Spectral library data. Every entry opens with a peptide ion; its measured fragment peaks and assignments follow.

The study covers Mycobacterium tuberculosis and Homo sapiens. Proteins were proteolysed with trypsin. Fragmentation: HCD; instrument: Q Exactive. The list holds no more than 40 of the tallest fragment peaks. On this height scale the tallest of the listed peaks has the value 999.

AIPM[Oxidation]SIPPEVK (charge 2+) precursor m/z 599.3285
101.0710	114	?
110.0711	212	?
120.0806	370	?
129.1020	613	y(1)-H2O
130.0860	224	y(1)-NH3
133.0427	106	?
136.0750	369	?
143.1177	133	?
147.1123	328	y(1)
153.1016	142	?
155.0814	109	?
157.1330	268	a(2)
158.0920	280	?
159.0757	128	?
175.1186	322	?
181.0963	143	?
183.1484	177	?
185.1643	213	?
186.0867	239	?
201.1227	179	?
213.1591	375	?
226.1177	207	?
227.1008	101	?
245.0944	246	?
246.1800	215	y(2)
268.1280	115	?
285.1546	202	?
301.1500	146	?
324.1539	197	internal PPE
329.1439	113	?
332.1259	136	internal PM[Oxidation]S
423.2219	122	internal PPEV
445.2125	138	internal IPM[Oxidation]S
507.2693	260	y(9)^2
569.3276	999	y(5)
701.3869	106	?
702.3813	125	?
769.4531	176	?
771.3649	109	?
911.5283	543	?
Confidence: 98%

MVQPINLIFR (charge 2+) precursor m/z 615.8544
101.0713	319	imm Q
104.0529	77	imm M
120.0807	348	imm F
125.6343	59	?
129.1021	84	?
136.0754	198	?
158.0999	195	?
173.1279	75	?
175.1187	321	y(1)
183.1493	164	?
185.1640	163	?
191.0813	63	?
200.1390	68	internal VQ-CO
201.1226	59	?
203.1204	567	a(2)
213.1595	61	?
215.1388	63	?
228.1340	154	internal VQ
231.1162	155	b(2)
300.1921	56	?
301.1891	53	?
322.1846	80	y(2)
325.1862	73	internal VQP
435.2716	63	y(3)
438.2713	132	internal VQPI
491.7930	156	?
502.5775	77	?
504.7018	68	?
504.7584	81	?
504.8174	75	?
662.3941	166	y(5)
775.4784	60	y(6)
816.4897	82	?
828.3936	57	?
872.5334	999	y(7)
983.5764	71	y(8)-NH3
1000.5789	164	y(8)
1016.5981	242	?
1017.5863	68	?
1035.2938	64	?
Confidence: 99%

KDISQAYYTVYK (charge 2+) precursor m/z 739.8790
101.1076	118	a(1)
110.0714	179	?
120.0807	768	?
129.1021	999	y(1)-H2O
130.0650	113	?
130.0861	355	y(1)-NH3
136.0755	801	imm Y
147.1125	546	y(1)
155.0816	170	?
159.0912	313	?
175.1190	129	?
201.1231	170	internal IS
216.0977	116	internal SQ
226.1183	260	b(2)-H2O
227.1026	116	b(2)-NH3
233.1311	119	?
244.1297	209	b(2)
256.1651	113	?
274.1176	126	?
287.1346	146	internal SQA
310.1749	483	y(2)
335.1909	113	?
357.2159	165	b(3)
510.2907	128	y(4)
580.2892	283	?
623.2957	148	?
643.3376	139	b(6)
679.3548	131	?
780.4075	480	?
806.4086	217	b(7)
836.4122	142	y(6)
879.4728	189	?
893.4412	173	?
907.4447	123	y(7)
980.4878	486	?
981.4789	168	?
1052.5000	153	b(9)-H2O
1081.5420	194	?
1122.5353	140	y(9)
1138.5768	120	?
Confidence: 99%